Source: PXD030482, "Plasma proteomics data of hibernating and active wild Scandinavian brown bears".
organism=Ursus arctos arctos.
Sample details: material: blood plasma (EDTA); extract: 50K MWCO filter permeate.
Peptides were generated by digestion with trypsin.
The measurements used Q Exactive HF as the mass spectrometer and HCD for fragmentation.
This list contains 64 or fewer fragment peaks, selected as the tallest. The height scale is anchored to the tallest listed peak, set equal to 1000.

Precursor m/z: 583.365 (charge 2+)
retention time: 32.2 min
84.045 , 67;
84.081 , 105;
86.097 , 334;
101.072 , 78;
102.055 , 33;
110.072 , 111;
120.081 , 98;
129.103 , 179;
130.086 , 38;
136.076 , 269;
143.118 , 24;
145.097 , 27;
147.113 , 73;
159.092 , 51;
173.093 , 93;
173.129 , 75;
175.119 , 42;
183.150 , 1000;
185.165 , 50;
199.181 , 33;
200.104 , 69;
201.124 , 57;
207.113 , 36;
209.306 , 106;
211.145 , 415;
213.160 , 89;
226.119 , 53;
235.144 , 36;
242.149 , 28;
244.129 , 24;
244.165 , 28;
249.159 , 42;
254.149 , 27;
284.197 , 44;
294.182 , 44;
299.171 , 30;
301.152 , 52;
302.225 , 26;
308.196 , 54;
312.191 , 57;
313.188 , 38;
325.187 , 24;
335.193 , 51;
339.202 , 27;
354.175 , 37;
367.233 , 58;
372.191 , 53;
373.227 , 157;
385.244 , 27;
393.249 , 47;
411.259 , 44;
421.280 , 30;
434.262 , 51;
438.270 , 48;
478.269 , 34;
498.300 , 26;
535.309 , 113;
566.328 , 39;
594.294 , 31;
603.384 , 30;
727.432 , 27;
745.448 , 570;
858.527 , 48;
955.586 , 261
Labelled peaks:
84.081 Imm-K-NH3
86.097 Imm-L/I
129.103 y1-H2O
130.086 y1-NH3
147.113 y1
173.129 int(TV-CO)
183.150 a2
201.124 int(TV)
211.145 b2
294.182 int(PIT-H2O)
308.196 b3
312.191 int(PIT)
335.193 y3
373.227 y7 2+
411.259 int(PITV)
421.280 b4
434.262 y4
535.309 y5
727.432 y7-H2O
745.448 y7
858.527 y8
955.586 y9
Peptide: PLPLPITVSTK (confidence 0.99)
Molecular formula: C55H96N12O15
Calculated monoisotopic mass: 1164.7118 Da
Bond coverage: 7 of 10
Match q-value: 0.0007
Observed mass: 1164.715 Da
Termini: one end was not made by the enzyme
Order taken from the database: P1-L2, P5-I6, S9-T10